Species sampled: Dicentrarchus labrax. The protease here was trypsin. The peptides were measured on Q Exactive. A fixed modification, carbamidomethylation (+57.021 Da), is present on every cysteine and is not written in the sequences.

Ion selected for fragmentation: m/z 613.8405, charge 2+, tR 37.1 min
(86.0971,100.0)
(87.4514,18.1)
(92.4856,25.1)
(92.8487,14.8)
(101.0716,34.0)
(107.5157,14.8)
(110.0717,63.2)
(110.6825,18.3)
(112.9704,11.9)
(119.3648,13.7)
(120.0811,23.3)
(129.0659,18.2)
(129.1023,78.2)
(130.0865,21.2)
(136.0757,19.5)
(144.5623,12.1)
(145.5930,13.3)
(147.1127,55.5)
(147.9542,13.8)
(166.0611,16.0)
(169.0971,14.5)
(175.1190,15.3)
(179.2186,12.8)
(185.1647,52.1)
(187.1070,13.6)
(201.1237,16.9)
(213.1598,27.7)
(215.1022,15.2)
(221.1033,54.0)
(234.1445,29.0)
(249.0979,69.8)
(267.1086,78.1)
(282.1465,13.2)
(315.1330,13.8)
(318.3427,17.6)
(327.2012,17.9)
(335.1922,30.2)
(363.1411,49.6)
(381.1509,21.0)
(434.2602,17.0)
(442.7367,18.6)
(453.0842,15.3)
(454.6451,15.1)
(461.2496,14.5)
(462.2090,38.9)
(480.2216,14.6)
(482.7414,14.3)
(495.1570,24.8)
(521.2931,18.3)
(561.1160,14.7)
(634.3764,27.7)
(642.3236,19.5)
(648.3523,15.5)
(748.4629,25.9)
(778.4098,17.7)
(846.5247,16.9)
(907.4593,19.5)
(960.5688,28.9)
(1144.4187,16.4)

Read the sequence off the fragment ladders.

A precursor at m/z 613.8405 with charge 2+ means a neutral mass of 1225.666 Da.

y ladder from the C-terminus, baseline water + proton = 19.018:
y1 147.1127: +128.0949 = K
y2 234.1445: +87.0318 = S
y3 335.1922: +101.0477 = T
y4 434.2602: +99.0680 = V
y5 521.2931: +87.0329 = S
y6 634.3764: +113.0833 = L/I
y8 846.5247: +212.1483 = perhaps L/I + V (order unknown)
y9 960.5688: +114.0441 = N
From the last y ion up to MH+: 266.10 = perhaps E + H (order unknown)

From a start of one proton (1.007), the b ions read from the N-terminal end:
b2 267.1086: +266.1013 = perhaps E + H (order unknown)
b3 381.1509: +114.0423 = N
b4 480.2216: +99.0707 = V

The complement of y 634.3764 lies 113.08 from b 480.2216: L/I

Putting the steps together: [266.1013]NVLLSVTSK. This is not a full sequence. L is written for L/I.

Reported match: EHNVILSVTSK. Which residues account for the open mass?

Gap 266.1013 -> EH (266.102)
Total: 1225.667 Da calculated, 1225.666 Da from the precursor.

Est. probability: 0.99
Assignments:
m/z 86.0971: L/I immonium
m/z 110.0717: H immonium
m/z 129.1023: y1-H2O+
m/z 130.0865: y1-NH3+
m/z 147.1127: y1+
m/z 169.0971: internal SV-H2O
m/z 185.1647: internal VI-CO
m/z 187.1070: internal SV
m/z 201.1237: internal LS
m/z 213.1598: internal VI
m/z 234.1445: y2+
m/z 249.0979: b2-H2O+
m/z 267.1086: b2+
m/z 327.2012: internal NVI
m/z 335.1922: y3+
m/z 363.1411: b3-H2O+
m/z 381.1509: b3+
m/z 434.2602: y4+
m/z 462.2090: b4-H2O+
m/z 480.2216: b4+
m/z 521.2931: y5+
m/z 634.3764: y6+
m/z 846.5247: y8+
m/z 960.5688: y9+